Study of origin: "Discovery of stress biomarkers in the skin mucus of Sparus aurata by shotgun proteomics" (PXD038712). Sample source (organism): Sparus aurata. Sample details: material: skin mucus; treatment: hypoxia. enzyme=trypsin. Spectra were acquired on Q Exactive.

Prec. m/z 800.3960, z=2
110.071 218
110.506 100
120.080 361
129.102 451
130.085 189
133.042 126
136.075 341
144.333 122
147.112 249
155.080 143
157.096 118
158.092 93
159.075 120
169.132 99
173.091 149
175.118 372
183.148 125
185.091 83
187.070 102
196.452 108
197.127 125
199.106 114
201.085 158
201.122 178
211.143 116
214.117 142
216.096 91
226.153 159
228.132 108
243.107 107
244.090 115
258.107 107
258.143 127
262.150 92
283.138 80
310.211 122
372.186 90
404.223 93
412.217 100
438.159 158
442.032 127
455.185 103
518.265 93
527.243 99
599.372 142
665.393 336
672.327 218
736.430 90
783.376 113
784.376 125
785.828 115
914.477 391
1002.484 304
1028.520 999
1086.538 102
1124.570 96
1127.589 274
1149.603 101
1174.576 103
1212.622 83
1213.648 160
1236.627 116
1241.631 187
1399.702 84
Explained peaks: 175.118 = y1, 404.223 = y3, 518.265 = y4, 914.477 = y7, 1028.520 = y8, 1127.589 = y9, 1241.631 = y10, 1399.702 = y12, 201.085 = b2, 258.107 = b3, 158.092 = y1-NH3, 784.376 = y6-NH3, 455.185 = b5-H2O, 173.091 = a2, 372.186 = int(GTNV)
Best hit: AEGTNVNLPWNQTR (99%)
Monoisotopic mass: 1598.7801 Da
Mass error: -1.7 ppm
Matched intensity: 31%
Cleavages seen: 9 of 13
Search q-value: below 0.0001
Species: Sparus aurata
Measured neutral mass: 1598.777 Da
Residues whose order the peaks leave open: A1-E2, L8-W10, Q12-T13